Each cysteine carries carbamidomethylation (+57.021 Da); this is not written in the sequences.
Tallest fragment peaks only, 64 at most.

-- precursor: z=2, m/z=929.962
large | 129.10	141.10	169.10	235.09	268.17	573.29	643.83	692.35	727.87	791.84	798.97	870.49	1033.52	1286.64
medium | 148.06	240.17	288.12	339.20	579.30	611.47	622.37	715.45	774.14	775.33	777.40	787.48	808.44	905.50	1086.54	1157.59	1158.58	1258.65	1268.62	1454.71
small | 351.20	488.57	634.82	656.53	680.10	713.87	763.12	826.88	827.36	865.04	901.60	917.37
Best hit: KIKHDYATEAEPAVASE (confidence 0.99)
PTMs: none
Molecular formula: C81H127N21O29
Monoisotopic mass: 1857.9109 Da
Explained intensity: 67%
Backbone bonds with an ion: 9 of 16
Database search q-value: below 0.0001
Order not shown by the fragments: K1-D5, Y6-E9
Fragment matches: int(PA-CO) = 141.10, y1 = 148.06, int(PA) = 169.10, y2 = 235.09, int(PAV) = 268.17, y3-H2O = 288.12, int(PAVA) = 339.20, y6 = 573.29, b10++ = 579.30, b5 = 622.37, b11-H2O++ = 634.82, b11++ = 643.83, b12++ = 692.35, b13++ = 727.87, b14++ = 777.40, b9 = 1086.54, b10 = 1157.59, b10 13C = 1158.58, a11 = 1258.65, b11-H2O = 1268.62, b11 = 1286.64, b13 = 1454.71

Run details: The sample was obtained from Arabidopsis thaliana. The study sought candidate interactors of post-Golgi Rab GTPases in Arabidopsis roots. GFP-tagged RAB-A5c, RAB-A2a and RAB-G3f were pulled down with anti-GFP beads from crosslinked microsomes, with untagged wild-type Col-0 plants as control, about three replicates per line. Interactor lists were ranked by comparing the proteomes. Conditions of this sample: strain: Col-0; material: roots; treatment: naphthyl acetic acid; dose: 5 µM; time: 3 days after treatment (17 days growth); medium: 0.3x Murashige and Skoog, 1% sucrose, liquid; extract: anti-GFP co-immunoprecipitation of crosslinked microsomes. Enzymatic digestion was performed using trypsin. Data were collected on Q Exactive.